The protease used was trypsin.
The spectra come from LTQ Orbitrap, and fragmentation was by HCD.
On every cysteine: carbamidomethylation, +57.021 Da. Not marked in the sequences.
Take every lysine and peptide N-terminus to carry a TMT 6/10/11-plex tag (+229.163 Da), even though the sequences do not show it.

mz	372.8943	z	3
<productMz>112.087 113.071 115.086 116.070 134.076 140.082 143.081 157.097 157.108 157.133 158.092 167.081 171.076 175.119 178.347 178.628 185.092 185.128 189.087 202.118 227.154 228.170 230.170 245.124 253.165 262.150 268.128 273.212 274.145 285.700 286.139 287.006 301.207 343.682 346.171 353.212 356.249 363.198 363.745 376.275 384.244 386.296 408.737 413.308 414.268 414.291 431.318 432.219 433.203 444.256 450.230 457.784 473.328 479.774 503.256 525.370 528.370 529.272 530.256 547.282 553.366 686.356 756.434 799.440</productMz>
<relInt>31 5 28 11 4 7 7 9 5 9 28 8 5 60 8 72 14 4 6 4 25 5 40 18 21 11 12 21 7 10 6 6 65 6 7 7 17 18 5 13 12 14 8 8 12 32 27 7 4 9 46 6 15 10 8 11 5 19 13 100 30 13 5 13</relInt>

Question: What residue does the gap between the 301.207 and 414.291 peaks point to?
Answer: Here the gap is 113.084, a match for leucine or isoleucine (L/I) with its residue mass of 113.084.

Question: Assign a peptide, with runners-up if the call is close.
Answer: ALRPSTSR (high, 99%)

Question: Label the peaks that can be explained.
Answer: 547.282 (y5+), 301.207 (b1+), 175.119 (y1+), 450.230 (y4+), 230.170 (cleaved tag), 414.291 (b2+), 112.087 (imm R-NH3), 553.366 (b3-NH3+), 158.092 (y1-NH3+), 273.212 (a1+), 529.272 (y5-H2O+), 363.198 (y3+), 245.124 (y2-NH3+), 185.092 (PS internal), 386.296 (a2+), 530.256 (y5-NH3+), 686.356 (y6-NH3+), 799.440 (y7-NH3+), 268.128 (PST-H2O internal), 262.150 (y2+), 285.700 (b3++), 157.097 (PS-CO internal), 408.737 (y7++), 167.081 (PS-H2O internal), 274.145 (y5++), 346.171 (y3-NH3+), 432.219 (y4-H2O+), 189.087 (ST internal), 343.682 (y6-NH3++), 286.139 (PST internal), 171.076 (ST-H2O internal), 157.108 (y1-H2O+), 433.203 (y4-NH3+)

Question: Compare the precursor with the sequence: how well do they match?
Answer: Computed m/z 372.8944, giving -0.3 ppm error.